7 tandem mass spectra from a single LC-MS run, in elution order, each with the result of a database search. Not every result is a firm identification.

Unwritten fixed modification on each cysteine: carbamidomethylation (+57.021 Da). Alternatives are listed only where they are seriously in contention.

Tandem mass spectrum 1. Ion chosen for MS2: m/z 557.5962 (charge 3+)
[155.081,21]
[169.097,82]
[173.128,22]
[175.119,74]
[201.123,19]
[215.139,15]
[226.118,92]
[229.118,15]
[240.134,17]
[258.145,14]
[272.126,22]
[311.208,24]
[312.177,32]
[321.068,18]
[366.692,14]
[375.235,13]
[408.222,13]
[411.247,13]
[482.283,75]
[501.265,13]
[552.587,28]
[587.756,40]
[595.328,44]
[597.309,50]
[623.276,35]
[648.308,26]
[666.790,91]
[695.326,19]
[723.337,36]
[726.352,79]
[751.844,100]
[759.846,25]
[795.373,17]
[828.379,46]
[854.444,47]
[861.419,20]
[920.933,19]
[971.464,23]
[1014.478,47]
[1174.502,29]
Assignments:
169.097  b2
173.128  int. LS-CO
175.119  y1
201.123  int. LS
226.118  b3
240.134  int. KE-H2O
258.145  int. KE
312.177  y2
321.068  int. CC
408.222  b5-H2O
411.247  y3
482.283  y4
587.756  y9++
597.309  y5
623.276  y10++
666.790  y11++
723.337  y12++
726.352  y6
751.844  y13++
854.444  y7
1014.478  y8
1174.502  y9
Potential peptides:
#1 (+26.02)-AAGLSACCKEDAVHR (0.80)

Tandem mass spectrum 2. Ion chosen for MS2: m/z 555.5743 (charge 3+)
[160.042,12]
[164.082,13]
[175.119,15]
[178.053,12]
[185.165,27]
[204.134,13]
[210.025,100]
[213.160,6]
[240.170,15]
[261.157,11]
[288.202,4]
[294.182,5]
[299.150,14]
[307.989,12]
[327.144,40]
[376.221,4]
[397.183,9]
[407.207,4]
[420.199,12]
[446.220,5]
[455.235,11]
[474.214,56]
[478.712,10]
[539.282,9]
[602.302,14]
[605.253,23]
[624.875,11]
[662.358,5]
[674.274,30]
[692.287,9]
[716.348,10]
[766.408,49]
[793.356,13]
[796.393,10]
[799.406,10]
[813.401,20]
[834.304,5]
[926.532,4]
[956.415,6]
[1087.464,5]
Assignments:
164.082  b1
204.134  y2
261.157  y3
299.150  a2
327.144  b2
407.207  y8++
446.220  a3
455.235  y5
474.214  b3
478.712  y9-NH3++
602.302  y6
605.253  b4
674.274  b5-H2O
692.287  b5
716.348  y7
813.401  y8
834.304  b6-H2O
956.415  y9-NH3
Potential peptides:
#1 (+26.02)-HYFMSCPNFGHGGK (0.90)

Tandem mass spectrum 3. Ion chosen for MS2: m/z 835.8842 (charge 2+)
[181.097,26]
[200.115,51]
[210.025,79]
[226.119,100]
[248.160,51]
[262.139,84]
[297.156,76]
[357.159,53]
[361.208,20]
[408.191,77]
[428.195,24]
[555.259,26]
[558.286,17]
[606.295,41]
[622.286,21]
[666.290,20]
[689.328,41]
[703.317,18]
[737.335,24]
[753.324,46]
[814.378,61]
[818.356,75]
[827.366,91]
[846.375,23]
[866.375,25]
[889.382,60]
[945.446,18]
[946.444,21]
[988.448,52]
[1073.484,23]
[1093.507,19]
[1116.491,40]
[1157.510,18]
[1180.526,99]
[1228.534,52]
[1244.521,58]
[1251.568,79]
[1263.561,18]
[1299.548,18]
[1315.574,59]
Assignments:
200.115  b1
248.160  y2
408.191  y3
555.259  y4
666.290  y5-NH3
703.317  b6
827.366  p-NH3++
889.382  b8
988.448  b9
1263.561  b11
Potential peptides:
#1 (+43.01)-RPGSFDDAVQFCTK (0.70)

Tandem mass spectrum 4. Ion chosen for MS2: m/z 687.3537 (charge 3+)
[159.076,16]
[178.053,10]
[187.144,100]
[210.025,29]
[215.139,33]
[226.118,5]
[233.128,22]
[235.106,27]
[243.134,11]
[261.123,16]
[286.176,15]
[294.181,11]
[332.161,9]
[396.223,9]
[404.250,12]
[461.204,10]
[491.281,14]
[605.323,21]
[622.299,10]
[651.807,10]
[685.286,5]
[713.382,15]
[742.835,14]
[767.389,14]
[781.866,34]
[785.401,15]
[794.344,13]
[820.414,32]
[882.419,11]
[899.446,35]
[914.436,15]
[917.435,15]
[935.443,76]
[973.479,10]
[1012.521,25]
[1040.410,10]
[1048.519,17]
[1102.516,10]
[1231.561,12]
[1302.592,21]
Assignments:
159.076  a2
404.250  y4
491.281  y5
605.323  y6
767.389  b7-H2O
785.401  b7
820.414  y8
882.419  b8-NH3
899.446  b8
917.435  y9-H2O
935.443  y9
1012.521  b9
1048.519  y10
Potential peptides:
#1 GELEDKINLLN(+0.98)SQNSGISK (0.90)

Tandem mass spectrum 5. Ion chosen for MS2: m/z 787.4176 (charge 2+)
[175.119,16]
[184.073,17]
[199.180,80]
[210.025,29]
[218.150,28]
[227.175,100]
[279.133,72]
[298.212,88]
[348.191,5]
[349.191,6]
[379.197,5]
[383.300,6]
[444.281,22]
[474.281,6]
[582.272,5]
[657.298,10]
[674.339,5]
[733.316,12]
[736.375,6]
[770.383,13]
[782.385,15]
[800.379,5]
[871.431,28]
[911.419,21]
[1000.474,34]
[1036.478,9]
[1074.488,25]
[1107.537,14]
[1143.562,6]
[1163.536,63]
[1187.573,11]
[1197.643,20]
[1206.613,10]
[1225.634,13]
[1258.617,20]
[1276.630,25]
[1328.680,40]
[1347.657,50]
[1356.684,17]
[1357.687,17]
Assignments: no ion series assigned
Potential peptides: unknown

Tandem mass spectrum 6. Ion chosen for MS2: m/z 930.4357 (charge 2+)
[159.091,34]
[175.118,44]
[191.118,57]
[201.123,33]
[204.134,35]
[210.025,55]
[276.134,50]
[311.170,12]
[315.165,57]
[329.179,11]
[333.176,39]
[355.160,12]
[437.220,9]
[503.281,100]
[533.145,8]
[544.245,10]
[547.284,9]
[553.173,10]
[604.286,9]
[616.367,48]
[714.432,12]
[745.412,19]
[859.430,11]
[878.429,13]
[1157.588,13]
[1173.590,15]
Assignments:
159.091  Imm-W
191.118  a2
204.134  y2
276.134  b3
315.165  y3-H2O
333.176  y3
503.281  y5
616.367  y6
745.412  y7
Potential peptides:
#1 AFGYNM(+15.99)DIWEIGIEGK selected as M+1 (0.75)
#2 AFGYN(+0.98)M(+15.99)DIWEIGIEGK (0.10)
Deamidation and a 13C precursor both add about 1 Da.

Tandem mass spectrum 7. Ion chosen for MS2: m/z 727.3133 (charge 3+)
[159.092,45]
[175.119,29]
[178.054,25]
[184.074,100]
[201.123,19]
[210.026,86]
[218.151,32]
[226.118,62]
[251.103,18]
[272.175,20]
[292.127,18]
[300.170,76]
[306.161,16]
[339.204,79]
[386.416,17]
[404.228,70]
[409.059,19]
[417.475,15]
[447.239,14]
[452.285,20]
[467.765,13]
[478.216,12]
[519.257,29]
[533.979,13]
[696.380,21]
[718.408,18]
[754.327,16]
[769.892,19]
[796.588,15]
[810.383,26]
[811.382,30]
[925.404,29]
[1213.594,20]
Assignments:
159.092  Imm-W
201.123  y2-NH3
218.151  y2
272.175  a2
300.170  b2
404.228  y3
447.239  b3
519.257  y4
810.383  y6
925.404  y7
Potential peptides:
#1 LWFWSDGSEFDYQN(+0.98)WAK (0.90)

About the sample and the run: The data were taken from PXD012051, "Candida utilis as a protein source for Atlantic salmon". Species sampled: Salmo salar. Experimental condition: material: blood plasma. Proteins were cut into peptides with trypsin. Which instrument? Q Exactive.